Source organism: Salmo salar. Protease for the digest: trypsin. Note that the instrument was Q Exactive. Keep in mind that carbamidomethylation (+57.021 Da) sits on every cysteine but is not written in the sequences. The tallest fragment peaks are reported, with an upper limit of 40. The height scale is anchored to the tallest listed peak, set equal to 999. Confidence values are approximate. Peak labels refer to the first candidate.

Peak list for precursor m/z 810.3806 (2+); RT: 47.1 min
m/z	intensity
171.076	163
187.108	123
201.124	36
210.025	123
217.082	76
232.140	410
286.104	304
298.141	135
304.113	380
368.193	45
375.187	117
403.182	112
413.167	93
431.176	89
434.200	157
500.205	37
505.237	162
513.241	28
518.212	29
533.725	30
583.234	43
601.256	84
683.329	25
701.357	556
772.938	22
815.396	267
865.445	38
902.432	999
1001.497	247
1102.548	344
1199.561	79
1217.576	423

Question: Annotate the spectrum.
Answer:
232.14 → y2 +GR
434.20 → y4 +SD
505.24 → y5 +A
701.36 → y7 +PV
815.40 → y8 +N
902.43 → y9 +S
1001.50 → y10 +V
1102.55 → y11 +T
1217.58 → y12 +D
304.11 → b3 +STD
403.18 → b4 +V
518.21 → b5 +D
1199.56 → y12-H2O
171.08 → b2-H2O
286.10 → b3-H2O
375.19 → a4
187.11 → int. VS
201.12 → int. TV
217.08 → int. TD
431.18 → int. TDVD

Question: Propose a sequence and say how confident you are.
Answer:
- STDVDTVSNPVASDGR (confidence 99%)

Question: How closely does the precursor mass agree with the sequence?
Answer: Calc. m/z 810.3790, error +2.0 ppm.

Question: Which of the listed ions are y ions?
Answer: y2, y4, y5, y7, y8, y9, y10, y11 and y12.

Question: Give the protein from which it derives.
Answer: Selenoprotein Pb (selenop2, A0A1S3LYL7), residues 224 to 239.